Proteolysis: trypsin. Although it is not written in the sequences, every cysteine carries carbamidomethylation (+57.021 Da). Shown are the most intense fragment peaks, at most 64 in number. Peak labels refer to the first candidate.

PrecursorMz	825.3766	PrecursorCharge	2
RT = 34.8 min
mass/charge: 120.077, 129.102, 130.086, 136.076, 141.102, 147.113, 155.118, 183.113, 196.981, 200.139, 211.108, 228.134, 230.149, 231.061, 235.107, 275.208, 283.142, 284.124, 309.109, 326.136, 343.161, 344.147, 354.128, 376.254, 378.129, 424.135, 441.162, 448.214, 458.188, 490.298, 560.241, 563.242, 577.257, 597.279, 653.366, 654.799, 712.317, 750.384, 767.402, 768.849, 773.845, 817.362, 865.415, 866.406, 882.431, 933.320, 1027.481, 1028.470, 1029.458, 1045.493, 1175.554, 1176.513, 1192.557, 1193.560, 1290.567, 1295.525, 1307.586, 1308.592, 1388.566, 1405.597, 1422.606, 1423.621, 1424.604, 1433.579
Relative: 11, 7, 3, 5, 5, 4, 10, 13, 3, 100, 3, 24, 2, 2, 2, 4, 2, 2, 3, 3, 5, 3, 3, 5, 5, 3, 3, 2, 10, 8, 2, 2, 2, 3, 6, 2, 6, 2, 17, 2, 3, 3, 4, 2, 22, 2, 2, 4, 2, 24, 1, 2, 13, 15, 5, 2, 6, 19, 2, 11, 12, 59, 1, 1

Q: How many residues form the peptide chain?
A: 13 amino acid residues.

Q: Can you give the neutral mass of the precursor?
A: (m/z − 1.00728) × 2 = 1648.739 Da.

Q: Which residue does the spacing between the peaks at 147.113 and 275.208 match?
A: The match is lysine (K): gap 128.095, residue mass 128.095.

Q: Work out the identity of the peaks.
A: [(129.102, "y1-H2O"), (130.086, "y1-NH3"), (136.076, "imm(Y)"), (147.113, "y1"), (200.139, "a2"), (211.108, "b2-NH3"), (228.134, "b2"), (230.149, "int. TK"), (231.061, "int. DD"), (275.208, "y2"), (326.136, "b3-NH3"), (343.161, "b3"), (344.147, "int. IDD"), (376.254, "y3"), (378.129, "int. DDF"), (441.162, "b4-NH3"), (458.188, "b4"), (490.298, "y4"), (653.366, "y5"), (750.384, "y6-NH3"), (767.402, "y6"), (882.431, "y7"), (1027.481, "y8-H2O"), (1028.470, "y8-NH3"), (1045.493, "y8"), (1192.557, "y9"), (1193.560, "y9+i"), (1290.567, "y10-NH3"), (1307.586, "y10"), (1405.597, "y11-NH3"), (1422.606, "y11")]

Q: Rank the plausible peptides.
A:
  NIDDFYDNYNTKK | high, 99%

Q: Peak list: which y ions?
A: y1, y2, y3, y4, y5, y6, y7, y8, y9, y10 and y11.